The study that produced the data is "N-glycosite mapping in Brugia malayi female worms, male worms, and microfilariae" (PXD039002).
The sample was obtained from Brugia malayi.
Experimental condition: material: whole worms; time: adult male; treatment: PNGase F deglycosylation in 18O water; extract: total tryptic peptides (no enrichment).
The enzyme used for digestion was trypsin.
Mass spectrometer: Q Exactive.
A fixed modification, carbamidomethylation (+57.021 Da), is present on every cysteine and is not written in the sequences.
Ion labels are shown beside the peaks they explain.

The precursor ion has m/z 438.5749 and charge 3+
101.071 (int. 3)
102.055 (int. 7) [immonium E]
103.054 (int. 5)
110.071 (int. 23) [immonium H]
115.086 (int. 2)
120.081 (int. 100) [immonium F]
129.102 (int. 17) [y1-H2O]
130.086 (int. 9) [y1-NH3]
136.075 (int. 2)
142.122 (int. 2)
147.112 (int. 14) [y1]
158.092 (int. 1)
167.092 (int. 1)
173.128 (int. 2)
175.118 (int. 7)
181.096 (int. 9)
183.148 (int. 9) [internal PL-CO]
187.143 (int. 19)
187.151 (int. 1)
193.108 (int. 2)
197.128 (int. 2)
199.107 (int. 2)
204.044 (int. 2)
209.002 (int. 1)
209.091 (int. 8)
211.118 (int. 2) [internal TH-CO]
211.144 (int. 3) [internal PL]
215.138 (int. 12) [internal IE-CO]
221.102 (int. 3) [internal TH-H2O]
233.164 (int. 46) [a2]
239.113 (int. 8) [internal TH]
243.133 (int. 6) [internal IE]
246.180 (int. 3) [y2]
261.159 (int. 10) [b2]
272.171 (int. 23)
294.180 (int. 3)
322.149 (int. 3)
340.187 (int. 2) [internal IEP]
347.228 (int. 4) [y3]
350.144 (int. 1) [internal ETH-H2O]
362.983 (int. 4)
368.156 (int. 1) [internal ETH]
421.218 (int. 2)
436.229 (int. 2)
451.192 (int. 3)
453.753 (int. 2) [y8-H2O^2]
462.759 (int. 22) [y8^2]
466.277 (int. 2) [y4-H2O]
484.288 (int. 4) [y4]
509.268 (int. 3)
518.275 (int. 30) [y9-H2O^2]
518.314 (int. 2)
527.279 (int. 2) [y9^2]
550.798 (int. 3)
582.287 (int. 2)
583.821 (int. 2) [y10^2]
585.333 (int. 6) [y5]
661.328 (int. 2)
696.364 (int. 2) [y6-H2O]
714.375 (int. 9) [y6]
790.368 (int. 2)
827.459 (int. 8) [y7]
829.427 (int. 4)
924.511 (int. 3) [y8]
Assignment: FIEPLETHTVK, confident
Molecular formula: C61H96N14O18 | Monoisotopic mass: 1312.7027 Da | Cleavages seen: 10 of 10 | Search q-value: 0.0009 | Measured neutral mass: 1312.703 Da